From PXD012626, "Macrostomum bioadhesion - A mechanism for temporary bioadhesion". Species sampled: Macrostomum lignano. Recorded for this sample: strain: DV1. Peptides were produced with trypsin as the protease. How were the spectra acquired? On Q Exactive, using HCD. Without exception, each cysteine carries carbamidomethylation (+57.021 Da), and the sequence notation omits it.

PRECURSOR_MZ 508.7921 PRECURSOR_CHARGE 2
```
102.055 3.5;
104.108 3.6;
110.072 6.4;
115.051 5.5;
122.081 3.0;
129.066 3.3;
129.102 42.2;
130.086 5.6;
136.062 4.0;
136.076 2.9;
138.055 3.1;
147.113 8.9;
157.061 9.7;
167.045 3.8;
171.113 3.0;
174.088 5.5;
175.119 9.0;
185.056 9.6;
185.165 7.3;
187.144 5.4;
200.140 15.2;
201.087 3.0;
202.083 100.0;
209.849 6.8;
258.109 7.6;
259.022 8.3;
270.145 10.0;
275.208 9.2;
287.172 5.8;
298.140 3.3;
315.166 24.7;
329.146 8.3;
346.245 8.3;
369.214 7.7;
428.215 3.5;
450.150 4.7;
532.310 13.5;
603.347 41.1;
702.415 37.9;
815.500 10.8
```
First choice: SNIVAGEAKK (firm, 99%)
Modified residues: none
Molecular formula: C43H77N13O15
Monoisotopic mass: 1015.5662 Da
Share of listed intensity explained: 78%
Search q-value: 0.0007
Assigned peaks: b2 = 202.083 | y1-H2O = 129.102 | y6 = 603.347 | y7 = 702.415 | b3 = 315.166 | int. AK = 200.140 | y5 = 532.310 | y8 = 815.500 | b2-NH3 = 185.056 | y2 = 275.208 | y1 = 147.113 | int. AGEA = 329.146 | y3 = 346.245 | int. AGE = 258.109 | a3 = 287.172 | y1-NH3 = 130.086 | a2 = 174.088 | imm(E) = 102.055 | b3-NH3 = 298.140 | int. AG = 129.066 | int. EA = 201.087 | int. VA = 171.113